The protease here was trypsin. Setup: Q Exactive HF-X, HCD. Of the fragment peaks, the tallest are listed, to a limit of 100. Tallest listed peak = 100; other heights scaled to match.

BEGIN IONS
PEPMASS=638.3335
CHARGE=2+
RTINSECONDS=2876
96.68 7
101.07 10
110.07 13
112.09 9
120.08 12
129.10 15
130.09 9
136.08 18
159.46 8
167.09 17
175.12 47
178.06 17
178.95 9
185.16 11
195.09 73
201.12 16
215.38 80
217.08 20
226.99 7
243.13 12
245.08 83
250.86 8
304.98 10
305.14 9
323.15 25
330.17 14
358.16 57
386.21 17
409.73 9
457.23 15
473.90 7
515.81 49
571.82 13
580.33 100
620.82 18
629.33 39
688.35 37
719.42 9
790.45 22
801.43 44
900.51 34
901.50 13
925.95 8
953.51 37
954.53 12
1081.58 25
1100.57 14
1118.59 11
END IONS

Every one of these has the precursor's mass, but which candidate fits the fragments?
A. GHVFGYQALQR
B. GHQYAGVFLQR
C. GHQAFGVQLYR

Option B: GHQYAGVFLQR. b and y ions matched: 3 for A, 7 for B and 5 for C.

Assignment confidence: 0.99
Assignments: 195.09 [b2] | 175.12 [y1] | 629.33 [precursor-H2O(2+)] | 953.51 [y8] | 1081.58 [y9] | 323.15 [b3] | 790.45 [y7] | 136.08 [immonium Y] | 167.09 [a2] | 110.07 [immonium H] | 120.08 [immonium F] | 101.07 [immonium Q] | 719.42 [y6] | 305.14 [b3-H2O] | 112.09 [immonium R-NH3]